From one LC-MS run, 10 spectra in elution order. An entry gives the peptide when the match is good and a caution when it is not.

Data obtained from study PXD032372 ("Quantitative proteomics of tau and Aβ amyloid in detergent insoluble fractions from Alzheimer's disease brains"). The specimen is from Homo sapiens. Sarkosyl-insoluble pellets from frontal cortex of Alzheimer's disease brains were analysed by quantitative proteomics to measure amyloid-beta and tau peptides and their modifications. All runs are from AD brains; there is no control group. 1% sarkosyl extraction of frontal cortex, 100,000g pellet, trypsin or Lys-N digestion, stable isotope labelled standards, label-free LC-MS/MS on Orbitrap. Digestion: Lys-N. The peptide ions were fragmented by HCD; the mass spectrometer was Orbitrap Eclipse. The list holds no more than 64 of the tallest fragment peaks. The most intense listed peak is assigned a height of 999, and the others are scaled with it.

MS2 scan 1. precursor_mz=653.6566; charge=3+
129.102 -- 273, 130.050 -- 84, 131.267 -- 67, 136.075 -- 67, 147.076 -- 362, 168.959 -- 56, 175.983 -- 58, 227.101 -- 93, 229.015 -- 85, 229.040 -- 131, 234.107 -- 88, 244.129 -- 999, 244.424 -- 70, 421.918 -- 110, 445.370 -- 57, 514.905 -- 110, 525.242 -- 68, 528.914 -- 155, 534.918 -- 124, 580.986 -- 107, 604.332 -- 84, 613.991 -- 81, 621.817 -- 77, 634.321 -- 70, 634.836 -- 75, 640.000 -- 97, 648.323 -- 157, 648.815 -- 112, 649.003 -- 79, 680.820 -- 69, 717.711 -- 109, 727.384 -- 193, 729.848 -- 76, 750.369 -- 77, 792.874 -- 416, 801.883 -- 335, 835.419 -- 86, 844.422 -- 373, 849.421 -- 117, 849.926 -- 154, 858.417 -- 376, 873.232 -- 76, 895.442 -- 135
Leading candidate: GKDSHHPARTAHYGSLPQ
Confidence: favoured
Not ruled out: KDSH(cam)HPARTAHYGSLPQ, outside chance; KD(cam)SHHPARTAHYGSLPQ, outside chance
Fragment matches for the first candidate: y1 = 147.076 | y2 = 244.129 | b5 = 525.242 | b12^2 = 648.323 | b13^2 = 729.848 | b15^2 = 801.883 | b16^2 = 858.417 | y1-NH3 = 130.050 | y2-NH3 = 227.101 | b15-H2O^2 = 792.874 | b16-H2O^2 = 849.421 | imm. Y = 136.075 | b16-H2O^2 13C = 849.926

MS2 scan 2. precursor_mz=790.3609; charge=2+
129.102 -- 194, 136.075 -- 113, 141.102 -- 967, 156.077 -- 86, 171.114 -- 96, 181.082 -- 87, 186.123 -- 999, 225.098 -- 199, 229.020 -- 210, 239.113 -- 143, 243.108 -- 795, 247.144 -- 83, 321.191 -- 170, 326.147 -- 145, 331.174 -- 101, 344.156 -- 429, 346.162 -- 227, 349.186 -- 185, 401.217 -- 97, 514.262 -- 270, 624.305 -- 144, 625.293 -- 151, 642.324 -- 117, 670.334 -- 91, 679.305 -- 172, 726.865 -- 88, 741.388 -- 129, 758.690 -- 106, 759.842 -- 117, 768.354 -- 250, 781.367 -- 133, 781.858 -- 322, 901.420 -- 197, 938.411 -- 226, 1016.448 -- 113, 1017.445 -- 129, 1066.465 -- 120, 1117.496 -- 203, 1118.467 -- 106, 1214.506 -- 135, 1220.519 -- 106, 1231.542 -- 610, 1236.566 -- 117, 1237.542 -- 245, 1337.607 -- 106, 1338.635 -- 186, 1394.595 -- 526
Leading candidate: (cam)-KYNTDC(cam)VQGLTHS
Confidence: probable
Bond coverage: 10 of 12
Fragment matches: y2 = 243.108 | y3 = 344.156 | y5 = 514.262 | y6 = 642.324 | y7 = 741.388 | y8 = 901.420 | y9 = 1016.448 | y10 = 1117.496 | y11 = 1231.542 | y12 = 1394.595 | b1 = 186.123 | b2 = 349.186 | b5 = 679.305 | b7 = 938.411 | b8 = 1066.465 | b10 = 1236.566 | b11 = 1337.607 | y2-H2O = 225.098 | y3-H2O = 326.147 | y6-H2O = 624.305 | y6-NH3 = 625.293 | y11-NH3 = 1214.506 | b2-H2O = 331.174 | a2 = 321.191 | precursor-H2O^2 = 781.367 | precursor-NH3^2 = 781.858 | GL internal = 171.114 | TH internal = 239.113 | imm. Y = 136.075 | y9 13C = 1017.445

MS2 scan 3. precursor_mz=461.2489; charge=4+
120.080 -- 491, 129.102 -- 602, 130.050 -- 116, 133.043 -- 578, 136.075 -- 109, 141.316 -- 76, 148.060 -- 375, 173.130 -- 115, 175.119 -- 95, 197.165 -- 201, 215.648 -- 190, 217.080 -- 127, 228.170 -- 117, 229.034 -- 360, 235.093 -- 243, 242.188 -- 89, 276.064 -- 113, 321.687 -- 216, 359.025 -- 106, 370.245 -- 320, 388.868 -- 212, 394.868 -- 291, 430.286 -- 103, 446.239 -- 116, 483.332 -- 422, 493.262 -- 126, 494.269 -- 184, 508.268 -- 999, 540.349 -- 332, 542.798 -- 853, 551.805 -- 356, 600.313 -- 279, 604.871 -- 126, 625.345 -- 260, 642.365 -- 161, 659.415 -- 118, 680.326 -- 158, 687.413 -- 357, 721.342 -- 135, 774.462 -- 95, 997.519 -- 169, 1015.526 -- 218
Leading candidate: KQLIC(cam)DPS(-h2o)YIPDRVR
Confidence: probable
Bond coverage: 8 of 14
Fragment matches: y1 = 175.119 | y3 = 430.286 | y3^2 = 215.648 | y5 = 642.365 | y5^2 = 321.687 | y8^2 = 494.269 | y9^2 = 542.798 | y10^2 = 600.313 | y11^2 = 680.326 | b3 = 370.245 | b4 = 483.332 | b2-H2O^2 = 120.080 | b5-H2O = 625.345 | imm. C(cam) = 133.043 | imm. Y = 136.075

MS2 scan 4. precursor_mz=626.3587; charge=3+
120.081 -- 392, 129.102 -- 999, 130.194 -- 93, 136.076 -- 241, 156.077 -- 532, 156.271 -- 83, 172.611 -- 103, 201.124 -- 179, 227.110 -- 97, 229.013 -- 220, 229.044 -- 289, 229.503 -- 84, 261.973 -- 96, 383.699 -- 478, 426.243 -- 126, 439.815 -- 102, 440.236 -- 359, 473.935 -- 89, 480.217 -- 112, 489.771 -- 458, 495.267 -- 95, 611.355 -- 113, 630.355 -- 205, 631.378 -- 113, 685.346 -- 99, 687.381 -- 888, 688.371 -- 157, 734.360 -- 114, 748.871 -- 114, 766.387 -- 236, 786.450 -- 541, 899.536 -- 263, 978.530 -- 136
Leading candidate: KSQIH(cam)DIVLVGGSTRIP
Confidence: outside chance
Not ruled out: KSQIHD(cam)IVLVGGSTRIP, outside chance
The site of the modification is ambiguous.
Fragment matches for the first candidate: y6 = 630.355 | y7 = 687.381 | y8 = 786.450 | y9 = 899.536 | b6 = 766.387 | b6^2 = 383.699 | b7^2 = 440.236 | b8 = 978.530 | b8^2 = 489.771

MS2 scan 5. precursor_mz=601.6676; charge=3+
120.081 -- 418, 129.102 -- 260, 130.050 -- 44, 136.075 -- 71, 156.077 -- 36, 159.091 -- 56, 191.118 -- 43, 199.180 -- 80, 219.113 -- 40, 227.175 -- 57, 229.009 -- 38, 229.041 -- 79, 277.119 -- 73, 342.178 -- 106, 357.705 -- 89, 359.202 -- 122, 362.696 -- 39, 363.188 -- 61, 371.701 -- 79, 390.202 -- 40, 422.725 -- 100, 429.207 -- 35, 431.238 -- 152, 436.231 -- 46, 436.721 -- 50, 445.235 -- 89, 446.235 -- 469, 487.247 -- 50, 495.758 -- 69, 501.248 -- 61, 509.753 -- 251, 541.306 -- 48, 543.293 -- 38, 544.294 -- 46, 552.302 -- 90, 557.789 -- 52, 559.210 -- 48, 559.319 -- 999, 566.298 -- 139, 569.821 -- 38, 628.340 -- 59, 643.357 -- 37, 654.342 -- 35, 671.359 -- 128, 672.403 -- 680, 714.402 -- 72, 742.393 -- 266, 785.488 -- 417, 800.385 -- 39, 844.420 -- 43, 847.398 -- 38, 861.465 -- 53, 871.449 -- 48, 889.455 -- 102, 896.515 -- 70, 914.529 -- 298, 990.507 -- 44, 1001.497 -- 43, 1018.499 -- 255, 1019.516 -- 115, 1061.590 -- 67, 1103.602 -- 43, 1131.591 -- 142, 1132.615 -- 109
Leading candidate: (carb)-KRASGQAFELILSPRS
Confidence: outside chance
Not ruled out: K(carb)RASGQAFELILSPRS, outside chance
The site of the modification is ambiguous.
Fragment matches for the first candidate: y3 = 359.202 | y4 = 446.235 | y5 = 559.319 | y6 = 672.403 | y7 = 785.488 | y8 = 914.529 | y9 = 1061.590 | b5 = 543.293 | b6 = 671.359 | b7 = 742.393 | b7^2 = 371.701 | b8 = 889.455 | b8^2 = 445.235 | b9 = 1018.499 | b9^2 = 509.753 | b10 = 1131.591 | b10^2 = 566.298 | y3-NH3 = 342.178 | y4-NH3 = 429.207 | y5-H2O = 541.306 | y8-H2O = 896.515 | b3-H2O^2 = 191.118 | b7-H2O^2 = 362.696 | b7-NH3^2 = 363.188 | b8-H2O = 871.449 | b8-H2O^2 = 436.231 | b8-NH3^2 = 436.721 | b9-NH3^2 = 501.248 | b10-NH3^2 = 557.789 | a7 = 714.402 | a8 = 861.465 | a9 = 990.507 | LI-CO internal = 199.180 | AF internal = 219.113 | LI internal = 227.175 | FE internal = 277.119 | FEL internal = 390.202 | imm. F = 120.081

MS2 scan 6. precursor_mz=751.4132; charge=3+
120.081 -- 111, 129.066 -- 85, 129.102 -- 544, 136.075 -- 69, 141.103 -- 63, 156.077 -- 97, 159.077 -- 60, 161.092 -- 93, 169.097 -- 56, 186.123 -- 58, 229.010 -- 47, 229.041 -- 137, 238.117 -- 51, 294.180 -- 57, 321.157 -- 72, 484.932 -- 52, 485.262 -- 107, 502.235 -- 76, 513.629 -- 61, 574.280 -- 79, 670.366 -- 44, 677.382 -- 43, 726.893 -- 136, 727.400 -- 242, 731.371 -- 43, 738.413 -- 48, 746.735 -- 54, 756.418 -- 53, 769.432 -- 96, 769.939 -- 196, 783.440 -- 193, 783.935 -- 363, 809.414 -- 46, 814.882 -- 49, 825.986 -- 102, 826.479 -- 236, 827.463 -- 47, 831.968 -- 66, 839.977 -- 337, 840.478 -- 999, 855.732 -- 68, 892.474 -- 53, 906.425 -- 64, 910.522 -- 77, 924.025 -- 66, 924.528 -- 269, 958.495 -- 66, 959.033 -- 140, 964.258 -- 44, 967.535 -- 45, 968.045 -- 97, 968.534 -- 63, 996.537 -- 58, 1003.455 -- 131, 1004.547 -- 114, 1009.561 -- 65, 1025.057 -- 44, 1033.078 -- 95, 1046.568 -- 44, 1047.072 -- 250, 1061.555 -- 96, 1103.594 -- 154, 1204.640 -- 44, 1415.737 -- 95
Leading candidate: GKLWRDGRGALQNIIPASTGAA
Confidence: favoured
Not ruled out: (cam)-KLWRDGRGALQNIIPASTGAA, outside chance
Fragment matches for the first candidate: y2 = 161.092 | y7 = 574.280 | b2 = 186.123 | b6 = 756.418 | b13^2 = 726.893 | b14^2 = 783.440 | b15^2 = 839.977 | b17^2 = 924.025 | b18^2 = 967.535 | b20^2 = 1046.568 | y20-H2O^2 = 1025.057 | b2-NH3 = 169.097 | b3-H2O^2 = 141.103 | b6-H2O = 738.413 | b18-NH3^2 = 959.033 | b19-NH3^2 = 1009.561 | b14^2 13C = 783.935 | b18^2 13C = 968.045

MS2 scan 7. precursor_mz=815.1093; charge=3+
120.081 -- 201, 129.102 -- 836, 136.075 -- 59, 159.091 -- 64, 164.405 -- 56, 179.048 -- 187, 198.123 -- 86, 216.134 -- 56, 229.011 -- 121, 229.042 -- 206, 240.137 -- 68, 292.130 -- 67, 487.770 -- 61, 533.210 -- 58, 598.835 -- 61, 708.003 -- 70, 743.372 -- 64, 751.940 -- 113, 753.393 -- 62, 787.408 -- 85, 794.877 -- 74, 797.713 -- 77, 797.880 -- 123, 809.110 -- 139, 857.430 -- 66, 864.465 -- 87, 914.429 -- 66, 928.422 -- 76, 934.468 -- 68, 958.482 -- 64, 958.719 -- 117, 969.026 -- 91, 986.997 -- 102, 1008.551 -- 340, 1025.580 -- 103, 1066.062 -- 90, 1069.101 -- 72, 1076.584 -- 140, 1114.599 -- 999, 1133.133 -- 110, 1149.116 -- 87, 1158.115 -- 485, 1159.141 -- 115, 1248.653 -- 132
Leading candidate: KSPN(deam)GTIRNILGGTVFREPIIC(cam)
Confidence: probable
Bond coverage: 9 of 21
Fragment matches: y1 = 179.048 | y2 = 292.130 | y6 = 787.408 | y7 = 934.468 | y11 = 1248.653 | y18^2 = 1008.551 | y19^2 = 1066.062 | y20^2 = 1114.599 | y21^2 = 1158.115 | b2 = 216.134 | b20^2 = 1076.584 | b21^2 = 1133.133 | y15-NH3^2 = 864.465 | y21-H2O^2 = 1149.116 | b2-H2O = 198.123 | precursor-H2O^3 = 809.110 | imm. F = 120.081

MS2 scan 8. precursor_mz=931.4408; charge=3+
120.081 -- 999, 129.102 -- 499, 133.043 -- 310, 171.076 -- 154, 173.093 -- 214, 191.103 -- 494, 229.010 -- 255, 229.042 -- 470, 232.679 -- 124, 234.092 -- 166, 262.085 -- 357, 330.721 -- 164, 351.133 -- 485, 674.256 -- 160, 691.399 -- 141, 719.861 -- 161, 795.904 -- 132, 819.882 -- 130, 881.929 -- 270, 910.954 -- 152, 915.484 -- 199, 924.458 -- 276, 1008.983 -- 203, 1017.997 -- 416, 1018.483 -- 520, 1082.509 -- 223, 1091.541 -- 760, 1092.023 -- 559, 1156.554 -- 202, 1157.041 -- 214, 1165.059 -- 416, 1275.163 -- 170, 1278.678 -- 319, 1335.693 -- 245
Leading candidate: KHTGPGILSMANAGPNTN(deam)GSQFFIC(cam)TA
Confidence: favoured
Not ruled out: KHTGPGILSMANAGPN(deam)TNGSQFFIC(cam)TA, outside chance
The site of the modification is ambiguous.
Fragment matches for the first candidate: y2 = 191.103 | y3 = 351.133 | b7 = 691.399 | b13 = 1278.678 | b14 = 1335.693 | b18^2 = 881.929 | b21^2 = 1017.997 | b22^2 = 1091.541 | b23^2 = 1165.059 | y2-H2O = 173.093 | b21-H2O^2 = 1008.983 | b22-H2O^2 = 1082.509 | b23-NH3^2 = 1156.554 | C(cam)T-CO internal = 234.092 | C(cam)T internal = 262.085 | imm. F = 120.081 | imm. C(cam) = 133.043

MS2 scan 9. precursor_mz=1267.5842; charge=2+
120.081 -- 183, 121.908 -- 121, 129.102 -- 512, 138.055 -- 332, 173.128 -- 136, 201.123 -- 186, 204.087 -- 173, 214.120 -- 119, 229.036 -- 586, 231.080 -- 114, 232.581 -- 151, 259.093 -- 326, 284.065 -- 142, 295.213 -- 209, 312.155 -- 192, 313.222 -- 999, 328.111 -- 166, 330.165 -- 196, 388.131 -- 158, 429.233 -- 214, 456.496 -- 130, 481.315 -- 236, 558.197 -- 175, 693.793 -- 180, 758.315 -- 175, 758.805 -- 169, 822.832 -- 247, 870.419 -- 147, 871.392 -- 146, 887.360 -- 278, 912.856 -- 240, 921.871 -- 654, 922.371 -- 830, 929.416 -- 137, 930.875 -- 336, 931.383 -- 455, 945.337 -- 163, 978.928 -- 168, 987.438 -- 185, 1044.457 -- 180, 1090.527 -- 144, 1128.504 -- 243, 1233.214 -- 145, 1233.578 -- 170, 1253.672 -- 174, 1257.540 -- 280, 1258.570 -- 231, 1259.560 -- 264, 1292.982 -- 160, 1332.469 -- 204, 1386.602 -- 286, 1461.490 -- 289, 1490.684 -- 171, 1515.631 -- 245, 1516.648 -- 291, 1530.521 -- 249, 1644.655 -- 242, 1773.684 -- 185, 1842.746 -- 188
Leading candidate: KAIPAGC(cam)GDEEEEEEESILDTVL isolated at M+1
Confidence: probable
Bond coverage: 10 of 22
Fragment matches: b3 = 313.222 | b5 = 481.315 | b9 = 870.419 | b11 = 1128.504 | b12 = 1257.540 | b13 = 1386.602 | b13^2 = 693.793 | b14 = 1515.631 | b14^2 = 758.315 | b15 = 1644.655 | b15^2 = 822.832 | b16 = 1773.684 | b16^2 = 887.360 | b17^2 = 930.875 | y4-H2O = 429.233 | b3-H2O = 295.213 | b17-H2O = 1842.746 | b17-H2O^2 = 921.871 | b17-NH3^2 = 922.371 | precursor-NH3^2 = 1258.570 | SI-CO internal = 173.128 | SI internal = 201.123 | EE internal = 259.093 | ESI-H2O internal = 312.155 | ESI internal = 330.165 | PAGC(cam)GD internal = 558.197 | b17^2 13C = 931.383

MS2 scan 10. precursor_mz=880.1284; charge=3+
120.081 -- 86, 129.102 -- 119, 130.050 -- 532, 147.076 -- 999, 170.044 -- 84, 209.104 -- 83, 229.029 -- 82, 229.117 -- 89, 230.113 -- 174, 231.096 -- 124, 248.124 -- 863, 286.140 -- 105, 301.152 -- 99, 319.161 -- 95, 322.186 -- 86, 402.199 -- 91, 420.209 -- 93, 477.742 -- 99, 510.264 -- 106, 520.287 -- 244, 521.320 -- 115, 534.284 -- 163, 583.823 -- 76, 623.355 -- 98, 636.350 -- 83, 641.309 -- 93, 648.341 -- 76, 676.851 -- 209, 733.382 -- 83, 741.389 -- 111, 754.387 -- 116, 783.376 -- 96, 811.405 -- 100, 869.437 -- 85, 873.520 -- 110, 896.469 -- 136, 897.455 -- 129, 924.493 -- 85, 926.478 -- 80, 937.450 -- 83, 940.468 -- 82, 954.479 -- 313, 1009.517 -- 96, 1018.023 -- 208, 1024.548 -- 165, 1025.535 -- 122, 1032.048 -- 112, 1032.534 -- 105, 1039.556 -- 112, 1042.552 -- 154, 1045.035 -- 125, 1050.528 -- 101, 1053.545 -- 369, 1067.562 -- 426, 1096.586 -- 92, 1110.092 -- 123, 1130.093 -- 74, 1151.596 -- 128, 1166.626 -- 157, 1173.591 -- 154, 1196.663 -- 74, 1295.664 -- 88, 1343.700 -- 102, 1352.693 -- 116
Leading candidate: (carb)-KVIHDNFGIVEGLMTTVHAITATQ
Confidence: favoured
Not ruled out: K(carb)VIHDNFGIVEGLMTTVHAITATQ, outside chance
The site of the modification is ambiguous.
Fragment matches for the first candidate: y1 = 147.076 | y2 = 248.124 | y3 = 319.161 | y4 = 420.209 | y7 = 741.389 | y10 = 1042.552 | y11 = 1173.591 | y13 = 1343.700 | b4 = 521.320 | b5 = 636.350 | b7 = 897.455 | b8 = 954.479 | b8^2 = 477.742 | b9 = 1067.562 | b9^2 = 534.284 | b10 = 1166.626 | b10^2 = 583.823 | b11 = 1295.664 | b11^2 = 648.341 | b12 = 1352.693 | b12^2 = 676.851 | b18^2 = 1018.023 | b19^2 = 1053.545 | b20^2 = 1110.092 | y1-NH3 = 130.050 | y2-H2O = 230.113 | y2-NH3 = 231.096 | y3-H2O = 301.152 | y4-H2O = 402.199 | y10-H2O = 1024.548 | b8-NH3 = 937.450 | b9-NH3 = 1050.528 | b18-NH3^2 = 1009.517 | b19-NH3^2 = 1045.035 | b21-H2O^2 = 1151.596 | a8 = 926.478 | HA internal = 209.104 | VE internal = 229.117 | VEG internal = 286.140 | HAI internal = 322.186 | imm. F = 120.081